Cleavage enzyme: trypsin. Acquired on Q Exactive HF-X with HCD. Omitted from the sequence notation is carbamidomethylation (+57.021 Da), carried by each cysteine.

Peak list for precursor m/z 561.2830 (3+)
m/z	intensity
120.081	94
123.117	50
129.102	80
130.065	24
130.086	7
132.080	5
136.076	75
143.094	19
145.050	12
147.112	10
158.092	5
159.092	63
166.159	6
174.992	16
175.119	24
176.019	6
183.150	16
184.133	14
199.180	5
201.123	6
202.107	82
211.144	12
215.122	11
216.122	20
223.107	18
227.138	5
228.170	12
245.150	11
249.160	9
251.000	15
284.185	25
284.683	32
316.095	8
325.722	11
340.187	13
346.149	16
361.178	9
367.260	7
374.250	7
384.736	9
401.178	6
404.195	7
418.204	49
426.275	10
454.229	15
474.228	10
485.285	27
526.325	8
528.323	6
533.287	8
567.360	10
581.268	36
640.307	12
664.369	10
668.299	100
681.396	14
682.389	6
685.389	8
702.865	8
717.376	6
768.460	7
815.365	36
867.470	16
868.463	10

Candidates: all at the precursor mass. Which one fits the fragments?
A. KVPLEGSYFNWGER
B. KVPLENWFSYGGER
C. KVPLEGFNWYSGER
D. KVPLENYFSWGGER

Answer: B
Series b and y, matched ions: 4 for A, 9 for B, 4 for C and 6 for D.

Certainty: 0.99
Peak assignments:
mz,ion
175.119,y1
361.178,y3
418.204,y4
581.268,y5
668.299,y6
815.365,y7
228.170,b2
681.396,b6
867.470,b7
158.092,y1-NH3
401.178,y4-NH3
211.144,b2-NH3
664.369,b6-NH3
340.187,internal-PLE
454.229,internal-PLEN
640.307,internal-PLENW
120.081,F immonium
136.076,Y immonium
159.092,W immonium